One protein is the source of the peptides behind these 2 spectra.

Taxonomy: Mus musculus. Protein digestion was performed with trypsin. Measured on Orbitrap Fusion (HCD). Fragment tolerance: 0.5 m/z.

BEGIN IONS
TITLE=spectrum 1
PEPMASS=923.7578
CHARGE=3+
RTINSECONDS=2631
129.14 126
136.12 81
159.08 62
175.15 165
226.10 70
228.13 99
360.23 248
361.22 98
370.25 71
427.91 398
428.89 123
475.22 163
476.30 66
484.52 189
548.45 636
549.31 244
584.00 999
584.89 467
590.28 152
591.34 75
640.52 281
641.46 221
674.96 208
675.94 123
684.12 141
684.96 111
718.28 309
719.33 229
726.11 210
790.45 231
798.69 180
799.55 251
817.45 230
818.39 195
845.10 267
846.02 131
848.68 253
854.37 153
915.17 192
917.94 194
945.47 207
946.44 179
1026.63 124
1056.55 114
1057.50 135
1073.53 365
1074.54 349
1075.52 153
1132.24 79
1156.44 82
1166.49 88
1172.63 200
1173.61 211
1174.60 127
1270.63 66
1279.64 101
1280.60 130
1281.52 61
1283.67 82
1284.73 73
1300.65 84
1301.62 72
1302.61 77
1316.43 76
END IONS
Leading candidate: HCAYEHDIQALSTQVQQVQDDGQR
How sure: high
Marked peaks:
175.15: y1
360.23: y3
590.28: y5
718.28: y6
817.45: y7
945.47: y8
1073.53: y9
1172.63: y10
1300.65: y11
799.55: b14^2
1026.63: b18^2
1056.55: y9-NH3
1283.67: y11-NH3
790.45: b14-H2O^2
475.22: y4 or b4
917.94: precursor-H2O^3
136.12: Y immonium
591.34: y5 M+1
1284.73: y11-NH3 M+1
1301.62: y11 M+1

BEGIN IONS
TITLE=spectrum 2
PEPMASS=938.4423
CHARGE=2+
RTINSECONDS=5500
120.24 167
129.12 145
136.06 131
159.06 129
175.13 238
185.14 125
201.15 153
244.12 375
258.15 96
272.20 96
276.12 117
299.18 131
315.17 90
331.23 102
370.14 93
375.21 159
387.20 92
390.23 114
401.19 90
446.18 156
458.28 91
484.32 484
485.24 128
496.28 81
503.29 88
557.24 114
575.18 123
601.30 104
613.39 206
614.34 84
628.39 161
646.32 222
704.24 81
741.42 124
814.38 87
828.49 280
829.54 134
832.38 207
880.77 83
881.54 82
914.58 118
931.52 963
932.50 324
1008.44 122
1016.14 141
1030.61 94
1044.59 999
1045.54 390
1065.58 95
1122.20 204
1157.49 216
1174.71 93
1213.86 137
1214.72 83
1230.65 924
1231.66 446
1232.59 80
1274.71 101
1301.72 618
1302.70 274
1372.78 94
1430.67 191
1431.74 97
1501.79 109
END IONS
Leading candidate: DAGMAEAWLCSQEPLVR
How sure: high
Marked peaks:
175.13: y1
387.20: y3
484.32: y4
613.39: y5
741.42: y6
828.49: y7
931.52: y8
1044.59: y9
1230.65: y10
1301.72: y11
1430.67: y12
1501.79: y13
244.12: b3
375.21: b4
446.18: b5
575.18: b6
646.32: b7
832.38: b8
557.24: b6-H2O
814.38: b8-H2O
485.24: y4 M+1
614.34: y5 M+1
829.54: y7 M+1
932.50: y8 M+1
1045.54: y9 M+1
1231.66: y10 M+1
1302.70: y11 M+1
1431.74: y12 M+1

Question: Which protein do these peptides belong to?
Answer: Spectrin beta chain (Sptbn2, Q68FG2).